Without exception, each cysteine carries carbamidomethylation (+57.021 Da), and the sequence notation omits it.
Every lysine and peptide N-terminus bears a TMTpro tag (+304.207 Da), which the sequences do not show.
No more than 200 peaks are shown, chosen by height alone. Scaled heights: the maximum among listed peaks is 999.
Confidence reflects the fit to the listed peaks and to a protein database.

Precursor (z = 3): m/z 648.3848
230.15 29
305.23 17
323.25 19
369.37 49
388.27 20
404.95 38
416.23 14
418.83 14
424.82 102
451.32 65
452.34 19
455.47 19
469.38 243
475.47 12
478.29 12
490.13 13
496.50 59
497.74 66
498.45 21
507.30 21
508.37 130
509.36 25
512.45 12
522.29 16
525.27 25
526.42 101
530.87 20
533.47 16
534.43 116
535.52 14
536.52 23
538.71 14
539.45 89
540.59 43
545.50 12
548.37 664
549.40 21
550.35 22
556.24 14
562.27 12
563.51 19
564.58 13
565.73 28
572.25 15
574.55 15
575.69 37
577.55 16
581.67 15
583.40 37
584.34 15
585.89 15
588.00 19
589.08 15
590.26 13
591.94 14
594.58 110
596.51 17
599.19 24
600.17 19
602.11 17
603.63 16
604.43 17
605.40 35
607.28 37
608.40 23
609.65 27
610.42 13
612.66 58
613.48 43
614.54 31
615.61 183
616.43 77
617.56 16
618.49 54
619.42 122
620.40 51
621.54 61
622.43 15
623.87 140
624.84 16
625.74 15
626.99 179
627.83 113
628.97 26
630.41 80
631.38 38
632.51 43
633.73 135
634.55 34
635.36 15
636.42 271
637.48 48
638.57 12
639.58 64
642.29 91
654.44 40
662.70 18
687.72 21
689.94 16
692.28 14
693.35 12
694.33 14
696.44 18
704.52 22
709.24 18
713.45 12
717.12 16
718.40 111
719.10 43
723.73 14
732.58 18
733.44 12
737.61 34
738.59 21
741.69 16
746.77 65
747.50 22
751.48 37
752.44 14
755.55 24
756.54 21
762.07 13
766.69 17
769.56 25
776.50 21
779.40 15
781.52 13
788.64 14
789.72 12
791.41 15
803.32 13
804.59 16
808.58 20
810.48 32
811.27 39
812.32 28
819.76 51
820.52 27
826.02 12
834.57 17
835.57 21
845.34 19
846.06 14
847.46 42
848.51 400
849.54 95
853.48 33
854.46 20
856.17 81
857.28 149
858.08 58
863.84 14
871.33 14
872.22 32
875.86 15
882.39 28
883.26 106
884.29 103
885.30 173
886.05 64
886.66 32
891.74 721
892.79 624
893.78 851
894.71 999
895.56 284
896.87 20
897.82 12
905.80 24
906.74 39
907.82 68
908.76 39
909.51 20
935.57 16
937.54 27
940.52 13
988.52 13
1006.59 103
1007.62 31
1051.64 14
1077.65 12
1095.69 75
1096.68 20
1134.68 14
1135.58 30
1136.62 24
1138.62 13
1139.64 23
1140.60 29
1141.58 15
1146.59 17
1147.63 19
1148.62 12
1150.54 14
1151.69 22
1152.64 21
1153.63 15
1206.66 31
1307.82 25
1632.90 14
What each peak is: y5²⁺ at 424.82, y1 at 451.32, y1 isotope at 452.34, b3²⁺ at 469.38, y2 at 508.37, y2 isotope at 509.36, b5-H2O²⁺ at 539.45, b5²⁺ at 548.37, y3-NH3 at 619.42, y3-NH3 isotope at 620.40, y3 at 636.42, y3 isotope at 637.48, b7²⁺ at 654.44, b8²⁺ at 718.40, b1 at 737.61, b1 isotope at 738.59, y4 at 751.48, y4 isotope at 752.44, b2 at 808.58, y5 at 848.51, y5 isotope at 849.54, b3 at 937.54, y7 at 1006.59, y7 isotope at 1007.62, b5 at 1095.69, b5 isotope at 1096.68, y8 at 1135.58, y8 isotope at 1136.62, y9 at 1206.66, b7 at 1307.82
Rank 1: KAEGTPN(+0.98)QGK [almost certain]
Formula: C66[13C]21H146N16[15N]6O26; Precursor error: +1.1 ppm; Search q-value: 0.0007; Protein match: Ribosome-binding protein 1 (RRBP1, Q9P2E9); Species: Homo sapiens; Residues the ladder does not order: G4-T5

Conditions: The sample was prepared from Homo sapiens. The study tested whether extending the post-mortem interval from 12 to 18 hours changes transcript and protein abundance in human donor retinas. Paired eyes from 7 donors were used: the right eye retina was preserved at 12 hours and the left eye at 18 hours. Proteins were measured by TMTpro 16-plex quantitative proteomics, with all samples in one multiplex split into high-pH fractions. Conditions of this sample: material: retina (macular punch inferior to fovea); mixed in multiplex: post-mortem interval 12 h and 18 h, 7 donors; fraction: high pH fraction 25% acetonitrile. Digestion enzyme: trypsin. How were the spectra acquired? On Orbitrap Eclipse, using CID. Fragments were measured at unit resolution, so match them within 0.5 m/z.